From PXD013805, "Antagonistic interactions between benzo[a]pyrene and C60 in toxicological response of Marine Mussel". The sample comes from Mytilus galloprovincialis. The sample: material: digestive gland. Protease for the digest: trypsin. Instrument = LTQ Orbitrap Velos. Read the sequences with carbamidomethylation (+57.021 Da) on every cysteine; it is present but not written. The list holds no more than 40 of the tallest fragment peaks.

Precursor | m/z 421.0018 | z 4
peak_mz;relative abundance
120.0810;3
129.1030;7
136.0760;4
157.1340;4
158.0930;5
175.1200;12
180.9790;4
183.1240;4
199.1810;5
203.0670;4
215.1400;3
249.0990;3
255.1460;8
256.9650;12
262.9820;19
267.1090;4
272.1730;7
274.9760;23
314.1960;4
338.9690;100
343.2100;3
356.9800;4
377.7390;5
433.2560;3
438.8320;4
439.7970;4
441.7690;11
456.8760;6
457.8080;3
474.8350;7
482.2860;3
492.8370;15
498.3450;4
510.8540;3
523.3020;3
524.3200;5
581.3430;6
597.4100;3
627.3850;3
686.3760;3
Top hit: LLKSDEIQAAIRAPR
Certainty: 99%
Modifications: none; Molecular formula: C73H129N23O22; Theoretical neutral mass: 1679.9683 Da; Matched intensity: 20%; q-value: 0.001; Protein: Large subunit ribosomal protein L4e (MGAL_10B017633, A0A8B6BT14); Organism: Mytilus galloprovincialis; Measured neutral mass: 1679.978 Da; Stretches of unproven order: L2-E6, A9-R12
Assignments: 158.0930 y1-NH3; 175.1200 y1; 199.1810 a2; 255.1460 y2-NH3; 272.1730 y2; 343.2100 y3; 377.7390 y7++; 433.2560 y8-NH3++; 441.7690 y8++; 482.2860 y4-NH3; 523.3020 y14+++; 686.3760 b6